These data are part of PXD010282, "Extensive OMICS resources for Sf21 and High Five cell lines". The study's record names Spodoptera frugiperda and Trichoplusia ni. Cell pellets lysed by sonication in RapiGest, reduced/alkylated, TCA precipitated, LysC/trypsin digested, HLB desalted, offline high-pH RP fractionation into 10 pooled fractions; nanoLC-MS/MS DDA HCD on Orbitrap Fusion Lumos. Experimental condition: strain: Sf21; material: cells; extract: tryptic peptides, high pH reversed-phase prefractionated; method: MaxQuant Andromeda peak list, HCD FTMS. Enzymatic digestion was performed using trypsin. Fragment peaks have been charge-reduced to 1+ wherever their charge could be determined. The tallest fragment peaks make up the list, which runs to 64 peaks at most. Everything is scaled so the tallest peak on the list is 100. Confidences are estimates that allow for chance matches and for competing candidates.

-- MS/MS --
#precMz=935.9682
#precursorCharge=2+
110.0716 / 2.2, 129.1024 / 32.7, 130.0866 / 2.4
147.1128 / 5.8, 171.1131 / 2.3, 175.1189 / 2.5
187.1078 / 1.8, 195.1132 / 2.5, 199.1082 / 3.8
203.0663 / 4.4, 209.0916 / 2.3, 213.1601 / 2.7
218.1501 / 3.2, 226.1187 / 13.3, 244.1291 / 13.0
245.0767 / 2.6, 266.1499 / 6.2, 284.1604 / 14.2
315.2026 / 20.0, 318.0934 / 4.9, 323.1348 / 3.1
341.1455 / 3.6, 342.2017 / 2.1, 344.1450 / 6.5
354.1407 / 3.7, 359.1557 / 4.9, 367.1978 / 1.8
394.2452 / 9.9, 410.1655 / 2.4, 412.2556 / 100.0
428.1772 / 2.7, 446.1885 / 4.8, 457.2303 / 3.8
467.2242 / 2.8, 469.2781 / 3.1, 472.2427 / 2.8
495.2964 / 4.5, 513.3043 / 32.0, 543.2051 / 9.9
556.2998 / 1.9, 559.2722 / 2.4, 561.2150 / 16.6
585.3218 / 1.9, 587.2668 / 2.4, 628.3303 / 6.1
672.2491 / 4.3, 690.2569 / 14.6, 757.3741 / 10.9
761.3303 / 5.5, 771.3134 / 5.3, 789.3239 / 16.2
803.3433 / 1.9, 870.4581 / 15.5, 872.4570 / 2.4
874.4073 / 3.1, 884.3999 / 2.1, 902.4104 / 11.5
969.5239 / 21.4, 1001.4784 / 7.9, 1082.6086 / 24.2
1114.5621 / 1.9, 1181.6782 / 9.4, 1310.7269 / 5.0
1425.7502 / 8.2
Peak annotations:
ion	m/z
y1+ +K	147.1128
y2+ +A	218.1501
y3+ +P	315.2026
y4+ +P	412.2556
y5+ +T	513.3043
y6+ +D	628.3303
y7+ +E	757.3741
y8+ +I	870.4581
y9+ +V	969.5239
y10+ +I	1082.6086
y11+ +V	1181.6782
y12+ +E	1310.7269
y13+ +D	1425.7502
b2+ +SD	203.0663
b3+ +D	318.0934
b4+ +K	446.1885
b5+ +D	561.2150
b6+ +E	690.2569
b7+ +V	789.3239
b8+ +I	902.4104
b9+ +V	1001.4784
b10+ +I	1114.5621
y1-H2O+	129.1024
y1-NH3+	130.0866
y4-H2O+	394.2452
y5-H2O+	495.2964
b4-H2O+	428.1772
b5-H2O+	543.2051
b6-H2O+	672.2491
b7-H2O+	771.3134
b8-H2O+	884.3999
a7+	761.3303
internal TP-CO	171.1131
internal PP	195.1132
internal TP	199.1082
internal VI	213.1601
internal DK	244.1291
internal DE	245.0767
internal PPA	266.1499
internal EVI	342.2017
internal DEV	344.1450
internal DDK	359.1557
internal TPPA	367.1978
internal DEVI	457.2303
internal KDEV	472.2427
Best hit: SDDKDEVIVIEDTPPAK
Estimated confidence: 99%
Modifications: none; Molecular formula: C80H131N19O32; Monoisotopic mass: 1869.9208 Da; Explained intensity: 87%